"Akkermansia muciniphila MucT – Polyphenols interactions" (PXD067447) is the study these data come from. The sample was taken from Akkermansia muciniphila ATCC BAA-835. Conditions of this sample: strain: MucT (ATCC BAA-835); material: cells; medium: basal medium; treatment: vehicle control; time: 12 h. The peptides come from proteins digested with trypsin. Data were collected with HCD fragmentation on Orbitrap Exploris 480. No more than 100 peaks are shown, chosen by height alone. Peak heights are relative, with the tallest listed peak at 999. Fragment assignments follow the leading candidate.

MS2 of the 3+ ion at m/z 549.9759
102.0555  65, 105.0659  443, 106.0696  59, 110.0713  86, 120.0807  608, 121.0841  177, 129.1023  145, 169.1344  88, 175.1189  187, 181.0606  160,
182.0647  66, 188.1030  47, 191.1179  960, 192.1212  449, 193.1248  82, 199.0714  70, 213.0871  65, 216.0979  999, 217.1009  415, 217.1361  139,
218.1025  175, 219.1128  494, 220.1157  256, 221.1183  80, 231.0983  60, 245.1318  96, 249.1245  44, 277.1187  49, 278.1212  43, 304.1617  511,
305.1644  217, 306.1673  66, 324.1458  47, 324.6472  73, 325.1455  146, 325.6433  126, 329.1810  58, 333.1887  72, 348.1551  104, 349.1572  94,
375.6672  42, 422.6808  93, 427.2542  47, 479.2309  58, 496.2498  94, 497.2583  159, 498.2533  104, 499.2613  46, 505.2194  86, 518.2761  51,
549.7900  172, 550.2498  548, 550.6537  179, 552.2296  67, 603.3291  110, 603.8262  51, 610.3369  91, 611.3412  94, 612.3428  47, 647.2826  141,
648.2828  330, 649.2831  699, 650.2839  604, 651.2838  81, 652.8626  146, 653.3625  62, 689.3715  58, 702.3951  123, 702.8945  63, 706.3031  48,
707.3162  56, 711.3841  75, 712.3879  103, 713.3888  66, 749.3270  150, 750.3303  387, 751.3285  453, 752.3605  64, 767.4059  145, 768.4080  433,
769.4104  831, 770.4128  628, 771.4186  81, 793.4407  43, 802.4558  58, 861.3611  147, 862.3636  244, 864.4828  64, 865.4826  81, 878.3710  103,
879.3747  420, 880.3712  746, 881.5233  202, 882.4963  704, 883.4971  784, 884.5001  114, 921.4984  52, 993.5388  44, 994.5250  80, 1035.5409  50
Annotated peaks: y8 at 793.4407; y9 +A at 864.4828; y10 +G at 921.4984; y11 +N at 1035.5409; y11++ at 518.2761; y13++ +GL at 603.3291; y14++ +V at 652.8626; y15++ +V at 702.3951; b2 +IM at 245.1318; y1-H2O at 129.1023; b8-NH3 at 767.4059; a2 at 217.1361; y13++ 13C at 603.8262; y14++ 13C at 653.3625; y15++ 13C at 702.8945
Putative peptide: IMVVGLNGAGKTTTSAK
Certainty: good, 90%
Formula: C70H126N20O23S
Monoisotopic mass: 1646.9025 Da
Error: +2.0 ppm
Intensity explained: 7%
From protein: Signal recognition particle protein (ffh, B2UPS9)
Species: Akkermansia muciniphila